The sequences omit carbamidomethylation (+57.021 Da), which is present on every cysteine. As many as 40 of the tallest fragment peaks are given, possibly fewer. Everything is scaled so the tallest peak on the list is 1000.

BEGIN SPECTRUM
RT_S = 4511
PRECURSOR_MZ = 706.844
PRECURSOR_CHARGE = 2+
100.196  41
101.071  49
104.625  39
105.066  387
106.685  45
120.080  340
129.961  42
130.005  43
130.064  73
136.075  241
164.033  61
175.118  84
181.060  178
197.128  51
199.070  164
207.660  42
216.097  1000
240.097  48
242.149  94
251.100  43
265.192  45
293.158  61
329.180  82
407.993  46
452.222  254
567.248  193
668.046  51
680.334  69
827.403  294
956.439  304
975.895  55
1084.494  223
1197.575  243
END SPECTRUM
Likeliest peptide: SQIQEFLDYNR (confidence 0.99)
Theoretical neutral mass: 1411.6732 Da
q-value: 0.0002
Precursor neutral mass: 1411.673 Da
Assigned peaks:
y1: 175.118
y3: 452.222
y4: 567.248
y5: 680.334
y6: 827.403
y7: 956.439
y8: 1084.494
y9: 1197.575
b2: 216.097
b3: 329.180
b2-NH3: 199.070
internal QI: 242.149
imm(Q): 101.071
imm(F): 120.080
imm(Y): 136.075

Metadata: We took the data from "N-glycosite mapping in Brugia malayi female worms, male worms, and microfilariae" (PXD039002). The origin of the sample is Brugia malayi. Sample details: material: whole worms; time: adult female; treatment: PNGase F deglycosylation in 18O water; extract: total tryptic peptides (no enrichment). Protease: trypsin. Fragmentation: HCD; instrument: Q Exactive.